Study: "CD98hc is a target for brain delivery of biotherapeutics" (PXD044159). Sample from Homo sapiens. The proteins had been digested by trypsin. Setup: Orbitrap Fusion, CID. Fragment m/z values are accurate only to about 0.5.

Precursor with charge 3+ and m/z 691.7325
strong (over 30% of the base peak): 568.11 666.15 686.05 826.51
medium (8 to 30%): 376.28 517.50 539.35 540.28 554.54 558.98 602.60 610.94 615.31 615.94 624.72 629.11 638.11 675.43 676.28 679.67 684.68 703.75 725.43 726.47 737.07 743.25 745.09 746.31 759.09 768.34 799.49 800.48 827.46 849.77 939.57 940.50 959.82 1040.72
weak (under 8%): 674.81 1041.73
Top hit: [+229.1629]-LVASQAPHTITWYK[+229.1629]
ID confidence: very strong, 99%
Modified residues: a TMT 6/10/11-plex tag on the N-terminus and a TMT 6/10/11-plex tag on K14
Precursor mass error: -3.3 ppm
Cleavages seen: 7 of 13
Protein match: Basement membrane-specific heparan sulfate proteoglycan core protein (HSPG2, P98160)
Location: 2556-2569
Taxon: Homo sapiens
Precursor neutral mass: 2072.176 Da
Peak labels: {"prec-H2O^3": 686.05, "y4": 826.51, "b11-H2O^2": 666.15, "b9^2": 568.11, "y2": 539.35, "b9-H2O^2": 558.98, "y4 isotope": 827.46, "b6": 799.49, "y3": 725.43, "b10^2": 624.72, "b8^2": 517.50, "y8^2": 638.11, "y1": 376.28, "b12-H2O^2": 759.09, "b6 isotope": 800.48, "y3 isotope": 726.47, "y5": 939.57, "y6": 1040.72, "y2 isotope": 540.28, "b13^2": 849.77, "b11^2": 674.81}